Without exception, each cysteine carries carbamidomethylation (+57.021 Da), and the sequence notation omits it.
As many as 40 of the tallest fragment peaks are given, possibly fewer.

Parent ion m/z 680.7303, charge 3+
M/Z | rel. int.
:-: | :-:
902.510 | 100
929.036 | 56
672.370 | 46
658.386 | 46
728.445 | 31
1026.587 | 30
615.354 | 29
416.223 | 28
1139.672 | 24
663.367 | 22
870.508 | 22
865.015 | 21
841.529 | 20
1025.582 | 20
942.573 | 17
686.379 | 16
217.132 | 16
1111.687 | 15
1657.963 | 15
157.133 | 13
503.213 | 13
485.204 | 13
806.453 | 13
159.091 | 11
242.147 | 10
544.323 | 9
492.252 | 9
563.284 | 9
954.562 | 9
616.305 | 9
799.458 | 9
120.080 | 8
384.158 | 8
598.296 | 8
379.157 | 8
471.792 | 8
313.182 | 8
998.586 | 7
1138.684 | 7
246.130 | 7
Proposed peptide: ALGAALGRPAFIPFPSTVVR
Probability: 90%
Alternatives: none close
Modified residues: none; Elemental formula: C96H154N26O23; Theoretical neutral mass: 2039.1680 Da; Share of listed intensity explained: 28%; Bonds covered: 5 of 19; Neutral mass: 2039.169 Da
Ion assignments:
immonium F: 120.080
a2: 157.133
b3: 242.147
b4: 313.182
y6: 658.386
y8: 902.510
y9-NH3: 998.586
b11: 1025.582
b12: 1138.684

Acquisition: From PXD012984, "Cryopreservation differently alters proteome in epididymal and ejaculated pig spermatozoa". The sample was prepared from Sus scrofa domesticus. Sample details: material: spermatozoa. Peptides were generated by digestion with trypsin. Analysis was carried out on TripleTOF 5600.